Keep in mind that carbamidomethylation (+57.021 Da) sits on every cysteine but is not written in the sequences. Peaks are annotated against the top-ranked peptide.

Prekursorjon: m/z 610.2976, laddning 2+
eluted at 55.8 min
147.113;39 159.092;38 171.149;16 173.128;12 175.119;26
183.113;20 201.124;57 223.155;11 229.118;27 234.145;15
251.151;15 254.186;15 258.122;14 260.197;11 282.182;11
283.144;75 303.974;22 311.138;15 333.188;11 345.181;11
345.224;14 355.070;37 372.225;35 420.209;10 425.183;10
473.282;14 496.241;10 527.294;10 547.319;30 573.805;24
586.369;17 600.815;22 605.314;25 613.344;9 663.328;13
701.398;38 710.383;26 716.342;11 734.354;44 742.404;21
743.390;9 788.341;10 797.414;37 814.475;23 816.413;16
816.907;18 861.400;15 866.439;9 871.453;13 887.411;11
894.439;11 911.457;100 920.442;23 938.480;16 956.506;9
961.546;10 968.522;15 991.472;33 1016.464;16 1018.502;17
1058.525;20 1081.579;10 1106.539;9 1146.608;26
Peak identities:
147.113 y1
234.145 y2
605.314 y5
734.354 y6
920.442 y7
991.472 y8
496.241 y8++
229.118 b2
345.181 y3-H2O
716.342 y6-H2O
201.124 a2
159.092 immonium W
Shortlist:
1. EVAWELEESK (99%)
Theoretical neutral mass: 1218.5768 Da | Share of listed intensity explained: 25% | Bond coverage: 6 of 9 | From protein: AMP deaminase (AMPD3, E1BA23) | Location: 432-441 | Organism: Bos taurus | Neutral mass: 1218.581 Da

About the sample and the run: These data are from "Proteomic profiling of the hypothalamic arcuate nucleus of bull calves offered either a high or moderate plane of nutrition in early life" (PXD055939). Species sampled: Bos taurus. Proteolysis was carried out with trypsin. MS/MS on Q Exactive HF, fragmentation by HCD.